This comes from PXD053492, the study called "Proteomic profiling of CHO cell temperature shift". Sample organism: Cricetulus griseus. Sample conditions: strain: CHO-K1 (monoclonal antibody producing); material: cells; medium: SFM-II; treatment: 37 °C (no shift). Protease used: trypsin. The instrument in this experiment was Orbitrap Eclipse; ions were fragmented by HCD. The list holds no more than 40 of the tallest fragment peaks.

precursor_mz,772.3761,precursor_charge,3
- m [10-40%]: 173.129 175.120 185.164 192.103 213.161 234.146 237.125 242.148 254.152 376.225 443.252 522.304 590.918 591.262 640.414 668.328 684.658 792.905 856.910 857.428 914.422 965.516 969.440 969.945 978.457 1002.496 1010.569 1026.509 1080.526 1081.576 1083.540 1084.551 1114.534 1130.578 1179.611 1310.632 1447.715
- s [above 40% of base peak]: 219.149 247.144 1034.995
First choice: FVLQDGAHHMVDSNEISFIR (prob. 99%)
Chemical formula: C102H155N29O31S; Calculated monoisotopic mass: 2314.1165 Da; Precursor error: -4.3 ppm; Matched intensity: 64%; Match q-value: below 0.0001; Protein match: Elongation factor G, mitochondrial (Gfm1, G3I518); Residues: 609-628; Protein's organism: Cricetulus griseus; Observed mass: 2314.106 Da; Residues whose order the peaks leave open: G6-H8, S13-I16, S17-I19
Peak assignments: y1 at 175.120 | int. VL-CO at 185.164 | int. VL at 213.161 | a2 at 219.149 | int. LQ at 242.148 | b2 at 247.144 | y4 at 522.304 | y15^2 at 856.910 | y16^2 at 914.422 | y8 at 965.516 | y17-H2O^2 at 969.440 | y17-NH3^2 at 969.945 | y17^2 at 978.457 | y18^2 at 1034.995 | y9 at 1080.526 | y19^2 at 1084.551 | y10 at 1179.611 | y11 at 1310.632 | y12 at 1447.715